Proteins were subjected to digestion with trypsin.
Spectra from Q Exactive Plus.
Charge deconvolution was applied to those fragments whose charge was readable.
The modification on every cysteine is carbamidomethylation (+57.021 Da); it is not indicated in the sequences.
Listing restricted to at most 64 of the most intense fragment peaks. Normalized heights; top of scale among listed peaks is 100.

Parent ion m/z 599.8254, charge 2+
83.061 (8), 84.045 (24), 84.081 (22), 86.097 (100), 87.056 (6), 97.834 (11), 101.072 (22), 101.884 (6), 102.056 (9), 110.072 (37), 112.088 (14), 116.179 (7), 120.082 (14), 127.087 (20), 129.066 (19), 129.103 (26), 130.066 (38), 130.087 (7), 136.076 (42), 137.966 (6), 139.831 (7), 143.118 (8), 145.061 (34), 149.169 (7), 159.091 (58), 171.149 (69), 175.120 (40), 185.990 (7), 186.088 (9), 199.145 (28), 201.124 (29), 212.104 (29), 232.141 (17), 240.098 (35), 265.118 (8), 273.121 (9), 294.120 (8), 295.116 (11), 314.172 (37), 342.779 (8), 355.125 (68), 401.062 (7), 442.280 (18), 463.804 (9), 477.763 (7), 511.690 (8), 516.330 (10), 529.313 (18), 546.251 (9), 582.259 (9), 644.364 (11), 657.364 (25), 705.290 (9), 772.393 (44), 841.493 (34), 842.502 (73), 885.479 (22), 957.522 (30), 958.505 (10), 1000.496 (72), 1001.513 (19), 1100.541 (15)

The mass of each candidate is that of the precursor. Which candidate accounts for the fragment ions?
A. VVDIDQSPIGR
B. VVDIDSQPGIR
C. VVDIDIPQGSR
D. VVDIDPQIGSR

Candidate A. Looking at matched b and y ions, we get 10 for A, 8 for B, 7 for C and 7 for D.

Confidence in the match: 99%
Labelled peaks: 84.045 (immonium Q-NH3), 86.097 (immonium L/I), 101.072 (immonium Q), 112.088 (immonium R-NH3), 171.149 (a2), 175.120 (y1), 199.145 (b2), 232.141 (y2), 314.172 (b3), 442.280 (y4), 529.313 (y5), 657.364 (y6), 772.393 (y7), 885.479 (y8), 1000.496 (y9)